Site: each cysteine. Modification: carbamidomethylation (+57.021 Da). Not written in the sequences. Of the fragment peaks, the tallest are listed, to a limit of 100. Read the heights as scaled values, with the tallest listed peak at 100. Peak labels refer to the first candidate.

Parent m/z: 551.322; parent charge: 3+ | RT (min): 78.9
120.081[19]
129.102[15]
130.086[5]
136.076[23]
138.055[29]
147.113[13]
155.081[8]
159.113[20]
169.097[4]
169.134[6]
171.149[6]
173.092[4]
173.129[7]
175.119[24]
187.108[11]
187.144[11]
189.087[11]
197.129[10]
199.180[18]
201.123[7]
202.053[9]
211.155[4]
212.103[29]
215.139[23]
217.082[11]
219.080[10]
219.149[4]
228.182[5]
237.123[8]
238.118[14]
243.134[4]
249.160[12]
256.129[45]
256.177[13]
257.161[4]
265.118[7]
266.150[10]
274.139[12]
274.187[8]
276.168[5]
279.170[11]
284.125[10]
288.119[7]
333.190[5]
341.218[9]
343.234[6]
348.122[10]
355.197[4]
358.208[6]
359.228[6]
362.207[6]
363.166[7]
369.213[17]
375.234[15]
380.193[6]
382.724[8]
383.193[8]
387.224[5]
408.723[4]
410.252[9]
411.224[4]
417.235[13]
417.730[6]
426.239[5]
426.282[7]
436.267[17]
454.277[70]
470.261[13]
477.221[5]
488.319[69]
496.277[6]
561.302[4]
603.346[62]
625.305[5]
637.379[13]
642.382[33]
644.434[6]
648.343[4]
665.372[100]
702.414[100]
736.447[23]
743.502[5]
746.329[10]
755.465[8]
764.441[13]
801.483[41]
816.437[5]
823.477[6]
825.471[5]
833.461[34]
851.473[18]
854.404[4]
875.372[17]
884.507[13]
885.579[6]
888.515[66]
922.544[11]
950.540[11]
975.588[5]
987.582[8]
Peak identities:
b2-NH3(2+): 120.081
internal-VS-CO: 159.113
internal-VS-H2O: 169.097
internal-VP-CO: 169.134
internal-TV-CO: 173.129
y1: 175.119
internal-VS: 187.108
internal-LT-CO: 187.144
internal-VP: 197.129
internal-TV: 201.123
internal-PN: 212.103
internal-LT: 215.139
a2: 228.182
b2: 256.177
y2-NH3: 257.161
y2: 274.187
b5(2+): 276.168
b6(2+): 333.190
y3-NH3: 358.208
y3: 375.234
b7(2+): 382.724
b8-H2O(2+): 417.235
b8-NH3(2+): 417.730
b8(2+): 426.239
a4: 426.282
b4-H2O: 436.267
b4: 454.277
y4: 488.319
y5: 603.346
a6: 637.379
b6-NH3: 648.343
b6: 665.372
y6: 702.414
a7: 736.447
b7: 764.441
y7: 801.483
a8: 823.477
b8-H2O: 833.461
b8: 851.473
y8: 888.515
a9: 922.544
b9: 950.540
y9: 987.582
ID: RVPTPNVSVVDLTVR
Reliability: firm, 99%
PTMs: none
Formula: C72H126N22O22
Calculated monoisotopic mass: 1650.9417 Da
Intensity explained: 62%
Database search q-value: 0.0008
Precursor neutral mass: 1650.944 Da
Cleavage: one end was not made by the enzyme
Order not shown by the fragments: R1-V2, P3-T4

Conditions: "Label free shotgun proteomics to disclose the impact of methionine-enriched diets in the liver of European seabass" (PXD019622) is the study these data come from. Organism(s): Dicentrarchus labrax. Sample conditions: material: liver; time: 85 days of feeding. Proteolysis: trypsin. Spectrometer: Q Exactive.